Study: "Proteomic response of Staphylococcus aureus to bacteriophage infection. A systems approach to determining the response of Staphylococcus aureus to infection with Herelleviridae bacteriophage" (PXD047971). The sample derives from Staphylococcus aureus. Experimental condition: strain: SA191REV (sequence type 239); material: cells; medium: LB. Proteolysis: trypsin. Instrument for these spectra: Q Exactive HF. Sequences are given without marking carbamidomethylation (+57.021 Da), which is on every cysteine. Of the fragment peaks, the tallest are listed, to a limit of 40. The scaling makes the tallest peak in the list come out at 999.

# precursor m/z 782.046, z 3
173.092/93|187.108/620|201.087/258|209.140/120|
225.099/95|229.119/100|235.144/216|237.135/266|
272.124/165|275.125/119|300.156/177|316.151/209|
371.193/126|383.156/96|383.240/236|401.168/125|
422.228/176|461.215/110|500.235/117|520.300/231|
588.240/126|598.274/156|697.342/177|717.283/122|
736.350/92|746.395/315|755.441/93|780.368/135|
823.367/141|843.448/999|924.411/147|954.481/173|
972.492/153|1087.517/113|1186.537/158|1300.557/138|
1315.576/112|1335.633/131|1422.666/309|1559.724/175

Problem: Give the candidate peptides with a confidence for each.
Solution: SVEAAEVVHSTFDEPPEHHVK [0.99]

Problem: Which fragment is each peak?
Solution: {"int. EA-CO": 173.09, "b2": 187.11, "int. EA": 201.09, "int. VH-CO": 209.14, "int. HS": 225.10, "int. VE": 229.12, "int. VH": 237.14, "int. EAA": 272.12, "int. HH": 275.13, "int. VEA": 300.16, "b3": 316.15, "int. VEAA": 371.19, "y3": 383.24, "int. EAAE": 401.17, "y7^2": 422.23, "int. PPEH": 461.22, "y4": 520.30, "int. PPEHH": 598.27, "int. PPEHHV": 697.34, "y6": 746.40, "y13^2": 780.37, "y7": 843.45, "y8-H2O": 954.48, "y8": 972.49, "y9": 1087.52, "y11": 1335.63, "y12": 1422.67, "y13": 1559.72}